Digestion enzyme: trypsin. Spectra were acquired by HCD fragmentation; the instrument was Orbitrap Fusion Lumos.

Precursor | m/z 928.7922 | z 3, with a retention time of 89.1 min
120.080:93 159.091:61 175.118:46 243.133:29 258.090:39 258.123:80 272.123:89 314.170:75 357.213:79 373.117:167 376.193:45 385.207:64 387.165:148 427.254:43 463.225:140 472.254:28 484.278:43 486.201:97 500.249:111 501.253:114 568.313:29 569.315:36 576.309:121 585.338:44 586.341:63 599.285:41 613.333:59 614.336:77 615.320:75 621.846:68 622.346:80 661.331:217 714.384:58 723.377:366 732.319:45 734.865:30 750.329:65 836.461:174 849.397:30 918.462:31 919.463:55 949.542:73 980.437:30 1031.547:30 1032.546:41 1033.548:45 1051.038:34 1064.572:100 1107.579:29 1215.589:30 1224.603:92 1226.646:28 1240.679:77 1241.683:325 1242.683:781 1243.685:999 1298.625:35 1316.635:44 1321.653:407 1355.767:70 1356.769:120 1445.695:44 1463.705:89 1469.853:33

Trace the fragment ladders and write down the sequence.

Precursor: m/z 928.7922; charge: 3+; neutral mass: 2783.355 Da.

Starting from water plus a proton (19.018), the y series reads from the C-terminus:
y1 175.118: +156.100 = R
y3 376.193: +201.075 = a gap that fits N + S (order open)
y4 463.225: +87.032 = S
y5 576.309: +113.084 = L/I
y6 723.377: +147.068 = F
y7 836.461: +113.084 = L/I
y8 949.542: +113.081 = L/I
y9 1064.572: +115.030 = D
y10 1224.603: +160.031 = C(+57.02)
y11 1321.653: +97.050 = P
Spacing between the final y ion and MH+: 1462.71 = unidentified residues

b series, N-terminal residue first, counted from a proton (1.007):
b? 272.123: +271.116 = a gap that fits D + R (order open)
b? 385.207: +113.084 = L/I
b? 484.278: +99.071 = V
b? 615.320: +131.042 = M
b? 714.384: +99.064 = V
b? 1215.589: +501.205 = unidentified residues
b? 1316.635: +101.046 = T
b? 1463.705: +147.070 = F

Combined: <gap 271.116>LVMV<gap 501.205>TFPC(cam)DLLFLS<gap 201.075>R. These steps give only the mass of each gap. Each L may be isoleucine.

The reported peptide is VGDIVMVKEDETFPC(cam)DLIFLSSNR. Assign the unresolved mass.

The gap of 271.116 is VGD, calculated 271.117.
The gap of 501.205 is KEDE, calculated 501.207.
The gap of 201.075 is SN, calculated 201.075.
The whole peptide comes to 2783.351 Da, against 2783.355 measured.

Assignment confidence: confident, 99%
Matched peaks: 120.080 imm. F | 175.118 y(1) | 272.123 b(3) | 357.213 a(4) | 373.117 int PC(cam)D | 376.193 y(3) | 385.207 b(4) | 463.225 y(4) | 484.278 b(5) | 486.201 int PC(cam)DL | 576.309 y(5) | 599.285 int PC(cam)DLI | 615.320 b(6) | 661.331 y(11)^2 | 714.384 b(7) | 723.377 y(6) | 734.865 y(12)^2 | 836.461 y(7) | 949.542 y(8) | 1064.572 y(9) | 1215.589 b(11) | 1224.603 y(10) | 1298.625 b(12)-H2O | 1316.635 b(12) | 1321.653 y(11) | 1445.695 b(13)-H2O | 1463.705 b(13)